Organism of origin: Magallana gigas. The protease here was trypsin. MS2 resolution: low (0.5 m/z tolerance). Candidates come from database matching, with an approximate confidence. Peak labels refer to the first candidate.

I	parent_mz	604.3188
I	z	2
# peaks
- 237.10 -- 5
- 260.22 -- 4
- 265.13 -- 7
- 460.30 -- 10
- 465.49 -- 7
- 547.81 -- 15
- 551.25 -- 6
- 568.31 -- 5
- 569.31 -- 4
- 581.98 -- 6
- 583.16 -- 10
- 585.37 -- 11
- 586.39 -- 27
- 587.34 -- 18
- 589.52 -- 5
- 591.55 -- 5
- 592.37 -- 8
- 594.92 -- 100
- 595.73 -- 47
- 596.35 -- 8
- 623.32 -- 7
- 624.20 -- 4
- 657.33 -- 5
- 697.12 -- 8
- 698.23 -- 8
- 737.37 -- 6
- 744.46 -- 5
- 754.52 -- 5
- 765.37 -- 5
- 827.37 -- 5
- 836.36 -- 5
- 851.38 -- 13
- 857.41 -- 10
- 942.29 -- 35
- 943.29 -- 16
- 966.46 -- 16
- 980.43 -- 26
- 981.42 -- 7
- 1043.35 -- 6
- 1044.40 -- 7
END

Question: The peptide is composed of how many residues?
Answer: Number of residues: 10.

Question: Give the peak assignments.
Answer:
260.22  y2
460.30  y4
547.81  y9^2
568.31  b5-NH3
585.37  b5
594.92  prec-H2O^2
623.32  y5
737.37  y6
851.38  y7
980.43  y8
981.42  y8 13C
1044.40  b9-NH3

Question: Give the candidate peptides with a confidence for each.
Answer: LNENNYSLLK
Estimated confidence: near certain, 99%
Alternatives: none close